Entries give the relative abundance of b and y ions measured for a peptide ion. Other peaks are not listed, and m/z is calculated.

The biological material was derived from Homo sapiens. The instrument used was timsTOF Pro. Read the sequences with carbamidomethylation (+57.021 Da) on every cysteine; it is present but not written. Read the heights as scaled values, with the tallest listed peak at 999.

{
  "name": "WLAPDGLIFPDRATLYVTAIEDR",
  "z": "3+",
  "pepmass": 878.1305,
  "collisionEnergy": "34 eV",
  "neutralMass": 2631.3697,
  "mz_array": [371.208, 603.310, 940.499, 1025.552, 997.041, 966.489, 1083.066, 883.957, 704.357, 810.423, 777.409, 704.383, 1131.592, 1167.110, 468.261, 300.171, 1223.652, 1225.625, 583.287, 1079.573, 640.309, 532.273],
  "intensity_array": [999, 822, 800, 690, 607, 558, 491, 486, 420, 420, 409, 403, 386, 353, 331, 315, 292, 260, 199, 138, 132, 99],
  "annotation": ["b3", "y5", "y16^2", "y18^2", "y17^2", "y8", "y19^2", "y15^2", "y6", "y14^2", "b14^2", "y12^2", "y20^2", "y21^2", "b4", "b2", "y22^2", "b11", "b5", "y9", "b6", "y4"]
}

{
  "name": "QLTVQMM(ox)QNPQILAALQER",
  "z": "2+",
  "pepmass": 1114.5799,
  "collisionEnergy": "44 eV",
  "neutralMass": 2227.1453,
  "mz_array": [1090.502, 800.462, 1138.658, 976.459, 343.198, 687.378, 545.304, 616.341, 701.365, 570.325, 1541.781, 848.400, 913.547],
  "intensity_array": [999, 748, 565, 514, 491, 371, 365, 337, 325, 314, 274, 154, 57],
  "annotation": ["b9", "y7", "y10", "b8", "b3", "y6", "y4", "y5", "b6", "b5", "b13", "b7", "y8"]
}

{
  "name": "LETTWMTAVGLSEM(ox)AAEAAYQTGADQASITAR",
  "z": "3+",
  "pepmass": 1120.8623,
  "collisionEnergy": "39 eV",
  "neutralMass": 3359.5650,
  "mz_array": [1090.549, 460.288, 547.320, 618.357, 1033.502, 691.339, 1249.595, 1214.076, 1090.524, 347.204, 989.501, 631.309, 1381.671, 1365.639, 861.442, 762.349, 1203.608],
  "intensity_array": [999, 882, 780, 765, 741, 648, 624, 562, 554, 531, 476, 460, 421, 328, 289, 195, 140],
  "annotation": ["y11", "y4", "y5", "y6", "b9", "y13^2", "y25^2", "y24^2", "b10", "y3", "y10", "b5", "y13", "y27^2", "y8", "b6", "b11"]
}